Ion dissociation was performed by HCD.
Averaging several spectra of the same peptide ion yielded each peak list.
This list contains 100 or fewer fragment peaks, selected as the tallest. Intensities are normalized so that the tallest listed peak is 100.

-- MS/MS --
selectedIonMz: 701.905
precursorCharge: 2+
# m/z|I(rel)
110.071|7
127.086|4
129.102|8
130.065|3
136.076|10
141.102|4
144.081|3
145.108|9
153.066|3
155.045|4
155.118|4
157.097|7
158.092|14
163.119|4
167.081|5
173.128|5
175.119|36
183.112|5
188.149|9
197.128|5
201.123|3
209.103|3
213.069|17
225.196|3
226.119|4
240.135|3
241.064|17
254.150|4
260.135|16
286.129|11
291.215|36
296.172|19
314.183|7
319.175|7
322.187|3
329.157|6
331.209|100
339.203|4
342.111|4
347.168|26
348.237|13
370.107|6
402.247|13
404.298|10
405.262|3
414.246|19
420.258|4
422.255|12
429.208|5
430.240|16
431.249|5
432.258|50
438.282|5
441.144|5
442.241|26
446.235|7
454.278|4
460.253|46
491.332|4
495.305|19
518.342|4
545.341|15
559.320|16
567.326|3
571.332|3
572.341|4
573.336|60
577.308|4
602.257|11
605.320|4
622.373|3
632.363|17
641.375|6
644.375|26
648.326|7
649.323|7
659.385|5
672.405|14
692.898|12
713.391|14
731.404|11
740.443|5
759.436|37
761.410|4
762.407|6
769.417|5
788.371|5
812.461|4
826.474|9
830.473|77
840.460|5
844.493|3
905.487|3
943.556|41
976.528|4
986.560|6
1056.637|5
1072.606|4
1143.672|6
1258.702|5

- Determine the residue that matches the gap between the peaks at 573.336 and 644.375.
  Between the peaks lies a gap of 71.039, matching alanine (A), for which the residue mass is 71.037.

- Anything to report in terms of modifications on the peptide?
  Yes. Reportable: an iTRAQ 4-plex tag on the N-terminus.

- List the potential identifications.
  [iTRAQ4plex]-DSLLASLLDGVR 99%

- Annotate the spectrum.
  y1 at 175.119, y3 at 331.209, y4 at 446.235, y5 at 559.320, y6 at 672.405, y7 at 759.436, y8 at 830.473, y9 at 943.556, y10 at 1056.637, y11 at 1143.672, y11^2 at 572.341, b1 at 260.135, b2 at 347.168, b3 at 460.253, b4 at 573.336, b5 at 644.375, b6 at 731.404, b7 at 844.493, b9 at 1072.606, y1-17 at 158.092, y3-17 at 314.183, y4-17 at 429.208, y8-18 at 812.461, b2-18 at 329.157, b3-18 at 442.241, b6-18 at 713.391, b7-18 at 826.474, a2 at 319.175, a3 at 432.258, a4 at 545.341, precursor-18^2 at 692.898, internal GV-28 at 129.102, internal GV at 157.097, internal SL-28 at 173.128, internal SL-18 at 183.112, internal SL at 201.123, intact tag at 145.108

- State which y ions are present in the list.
  y1, y3, y4, y5, y6, y7, y8, y9, y10 and y11.

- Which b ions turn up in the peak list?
  b1, b2, b3, b4, b5, b6, b7 and b9.